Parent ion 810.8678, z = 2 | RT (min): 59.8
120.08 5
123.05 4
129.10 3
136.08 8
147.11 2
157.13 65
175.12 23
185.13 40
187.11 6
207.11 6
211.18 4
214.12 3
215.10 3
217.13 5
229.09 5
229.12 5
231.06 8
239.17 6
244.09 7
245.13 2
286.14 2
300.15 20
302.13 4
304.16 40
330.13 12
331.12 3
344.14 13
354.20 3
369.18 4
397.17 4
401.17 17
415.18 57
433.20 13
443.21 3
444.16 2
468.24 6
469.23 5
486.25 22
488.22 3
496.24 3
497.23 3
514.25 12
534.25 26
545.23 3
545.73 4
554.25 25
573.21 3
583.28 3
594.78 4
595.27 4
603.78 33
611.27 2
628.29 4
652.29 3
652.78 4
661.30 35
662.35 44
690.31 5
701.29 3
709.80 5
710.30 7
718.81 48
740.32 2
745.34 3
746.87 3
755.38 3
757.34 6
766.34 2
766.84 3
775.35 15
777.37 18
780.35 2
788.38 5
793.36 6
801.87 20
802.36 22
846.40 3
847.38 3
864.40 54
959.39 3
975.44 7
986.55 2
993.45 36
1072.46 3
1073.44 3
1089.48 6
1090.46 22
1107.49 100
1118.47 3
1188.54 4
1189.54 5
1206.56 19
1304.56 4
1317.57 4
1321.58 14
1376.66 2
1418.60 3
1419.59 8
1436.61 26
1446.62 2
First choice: ALDDVNESDKTEER (prob. 0.99)
PTMs: none
Theoretical neutral mass: 1619.7275 Da
Mass error: -4.0 ppm
Share of listed intensity explained: 87%
Protein match: Flavodoxin (PBR_2474, D8DZB4)
Location: 139-152
Peak assignments: 157.13 a2, 175.12 y1, 185.13 b2, 187.11 int. DV-CO, 214.12 int. VN, 215.10 int. DV, 229.12 int. LD, 231.06 int. DD, 244.09 int. NE, 300.15 b3, 304.16 y2, 330.13 int. DDV, 331.12 int. NES, 344.14 int. LDD, 415.18 b4, 433.20 y3, 443.21 int. LDDV, 486.25 a5, 488.22 y8-H2O^2, 496.24 b5-H2O, 497.23 y8^2, 514.25 b5, 534.25 y4, 545.73 y9-NH3^2, 554.25 y9^2, 595.27 y10-NH3^2, 603.78 y10^2, 611.27 b6-NH3, 628.29 b6, 652.29 y11-H2O^2, 652.78 y11-NH3^2, 661.30 y11^2, 662.35 y5, 709.80 y12-H2O^2, 710.30 y12-NH3^2, 718.81 y12^2, 757.34 b7, 766.34 y13-H2O^2, 766.84 y13-NH3^2, 775.35 y13^2, 777.37 y6, 801.87 precursor-H2O^2, 802.36 precursor-NH3^2, 846.40 y7-H2O, 847.38 y7-NH3, 864.40 y7, 959.39 b9, 975.44 y8-H2O, 993.45 y8, 1089.48 y9-H2O, 1090.46 y9-NH3, 1107.49 y9, 1188.54 b11, 1189.54 y10-NH3, 1206.56 y10, 1304.56 y11-NH3, 1317.57 b12, 1321.58 y11, 1418.60 y12-H2O, 1419.59 y12-NH3, 1436.61 y12, 1446.62 b13

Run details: The biological source of the sample is Segatella baroniae B14. Experimental condition: strain: B14; material: cells; medium: M2-B. Peptides were produced with trypsin as the protease. The mass spectrometer used was Q Exactive HF, with HCD as the fragmentation method.